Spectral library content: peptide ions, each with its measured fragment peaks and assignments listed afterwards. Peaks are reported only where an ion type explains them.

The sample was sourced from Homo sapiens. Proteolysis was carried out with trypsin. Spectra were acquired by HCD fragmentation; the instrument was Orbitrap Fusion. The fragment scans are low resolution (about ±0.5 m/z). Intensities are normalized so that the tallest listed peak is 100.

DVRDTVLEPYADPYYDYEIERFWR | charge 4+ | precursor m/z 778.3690
m/z: 136.1 Int.: 6 (imm Y)
m/z: 175.2 Int.: 3 (y1)
m/z: 400.4 Int.: 3 (b7^2+)
m/z: 464.8 Int.: 4 (b8^2+)
m/z: 513.4 Int.: 6 (b9^2+)
m/z: 579.9 Int.: 17 (y12^3+)
m/z: 599.8 Int.: 5 (y8^2+)
m/z: 668.4 Int.: 7 (b6-H2O)
m/z: 686.4 Int.: 25 (b6)
m/z: 687.4 Int.: 11 (b6 isotope)
m/z: 728.7 Int.: 60 (y16^3+)
m/z: 799.5 Int.: 23 (b7)
m/z: 800.5 Int.: 13 (b7 isotope)
m/z: 869.2 Int.: 100 (y12^2+)
m/z: 926.7 Int.: 31 (y13^2+)
m/z: 928.5 Int.: 53 (b8)
m/z: 929.5 Int.: 32 (b8 isotope)
m/z: 962.2 Int.: 40 (y14^2+)
m/z: 1043.8 Int.: 22 (y15^2+)
m/z: 1092.4 Int.: 78 (y16^2+)
m/z: 1198.7 Int.: 4 (y8)
m/z: 1374.7 Int.: 2 (b12)
Conf.: firm, 99%

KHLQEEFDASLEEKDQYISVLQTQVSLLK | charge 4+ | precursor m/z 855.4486
m/z: 129.1 Int.: 7 (y1-H2O)
m/z: 136.1 Int.: 30 (imm Y)
m/z: 147.0 Int.: 12 (y1)
m/z: 242.2 Int.: 12 (y2-H2O)
m/z: 260.2 Int.: 10 (y2)
m/z: 373.3 Int.: 9 (y3)
m/z: 459.0 Int.: 11 (y8^2+)
m/z: 460.3 Int.: 26 (y4)
m/z: 461.3 Int.: 7 (y4 isotope)
m/z: 514.4 Int.: 9 (b8^2+)
m/z: 559.3 Int.: 19 (y5)
m/z: 593.5 Int.: 15 (b10^2+)
m/z: 643.6 Int.: 10 (b16^3+)
m/z: 687.5 Int.: 22 (y6)
m/z: 714.5 Int.: 23 (b12^2+)
m/z: 764.7 Int.: 22 (b19^3+)
m/z: 788.5 Int.: 50 (y7)
m/z: 789.6 Int.: 24 (y7 isotope)
m/z: 898.5 Int.: 11 (y8-H2O)
m/z: 899.6 Int.: 22 (y8-NH3)
m/z: 916.6 Int.: 61 (y8)
m/z: 917.5 Int.: 44 (y8 isotope)
m/z: 964.8 Int.: 59 (b16^2+)
m/z: 1029.7 Int.: 43 (y9)
m/z: 1030.7 Int.: 27 (y9 isotope)
m/z: 1046.3 Int.: 100 (b17^2+)
m/z: 1102.8 Int.: 36 (b18^2+)
m/z: 1146.4 Int.: 44 (b19^2+)
m/z: 1195.9 Int.: 72 (b20^2+)
m/z: 1215.8 Int.: 19 (y11)
m/z: 1216.8 Int.: 19 (y11 isotope)
Conf.: firm, 99%

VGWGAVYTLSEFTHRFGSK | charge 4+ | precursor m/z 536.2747
m/z: 129.2 Int.: 9 (a2 or y1-H2O)
m/z: 136.1 Int.: 54 (imm Y)
m/z: 157.1 Int.: 10 (b2)
m/z: 159.1 Int.: 25 (imm W)
m/z: 216.1 Int.: 18 (y2-H2O)
m/z: 315.2 Int.: 4 (a3)
m/z: 372.2 Int.: 9 (a4)
m/z: 443.3 Int.: 12 (a5)
m/z: 471.2 Int.: 20 (b5)
m/z: 490.4 Int.: 16 (y8^2+)
m/z: 570.4 Int.: 15 (b6)
m/z: 598.5 Int.: 100 (y10^2+)
m/z: 655.0 Int.: 69 (y11^2+)
m/z: 696.5 Int.: 10 (y12-H2O^2+)
m/z: 705.5 Int.: 84 (y12^2+)
m/z: 733.3 Int.: 10 (b7)
m/z: 778.1 Int.: 18 (y13-H2O^2+)
m/z: 787.1 Int.: 76 (y13^2+)
m/z: 827.6 Int.: 9 (y14-H2O^2+)
m/z: 836.6 Int.: 24 (y14^2+)
m/z: 871.9 Int.: 6 (y15^2+)
m/z: 891.7 Int.: 18 (y16-H2O^2+)
m/z: 900.7 Int.: 54 (y16^2+)
m/z: 979.5 Int.: 4 (y8)
m/z: 980.4 Int.: 3 (y8 isotope)
m/z: 1108.6 Int.: 5 (y9)
m/z: 1109.7 Int.: 2 (y9 isotope)
m/z: 1195.7 Int.: 8 (y10)
m/z: 1196.6 Int.: 4 (y10 isotope)
m/z: 1308.8 Int.: 1 (y11)
m/z: 1309.8 Int.: 1 (y11 isotope)
Conf.: firm, 99%

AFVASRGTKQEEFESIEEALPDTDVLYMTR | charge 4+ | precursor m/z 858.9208
m/z: 120.2 Int.: 3 (imm F)
m/z: 136.2 Int.: 4 (imm Y)
m/z: 191.1 Int.: 4 (a2)
m/z: 219.1 Int.: 5 (b2)
m/z: 259.1 Int.: 7 (y2-NH3)
m/z: 407.2 Int.: 4 (y3)
m/z: 570.4 Int.: 16 (y4)
m/z: 571.3 Int.: 4 (y4 isotope)
m/z: 605.9 Int.: 62 (y10^2+)
m/z: 637.6 Int.: 8 (b17^3+)
m/z: 653.1 Int.: 8 (b12^2+)
m/z: 662.5 Int.: 6 (y11^2+)
m/z: 683.3 Int.: 14 (y5)
m/z: 782.5 Int.: 7 (y6)
m/z: 783.5 Int.: 4 (y6 isotope)
m/z: 790.7 Int.: 13 (b8)
m/z: 825.6 Int.: 12 (b15-H2O^2+)
m/z: 834.7 Int.: 11 (b15^2+)
m/z: 891.2 Int.: 20 (b16^2+)
m/z: 897.4 Int.: 7 (y7)
m/z: 946.7 Int.: 8 (b17-H2O^2+)
m/z: 955.7 Int.: 39 (b17^2+)
m/z: 998.5 Int.: 17 (y8)
m/z: 999.6 Int.: 11 (y8 isotope)
m/z: 1020.2 Int.: 41 (b18^2+)
m/z: 1046.7 Int.: 18 (b10 or b19-H2O^2+)
m/z: 1055.8 Int.: 64 (b19^2+)
m/z: 1103.1 Int.: 6 (b20-H2O^2+)
m/z: 1112.3 Int.: 27 (b20^2+)
m/z: 1192.6 Int.: 5 (y10-H2O)
m/z: 1210.6 Int.: 100 (y10)
m/z: 1211.6 Int.: 57 (y10 isotope)
m/z: 1218.2 Int.: 3 (b22^2+)
m/z: 1326.2 Int.: 8 (b24^2+)
m/z: 1376.0 Int.: 5 (b25^2+)
Conf.: firm, 99%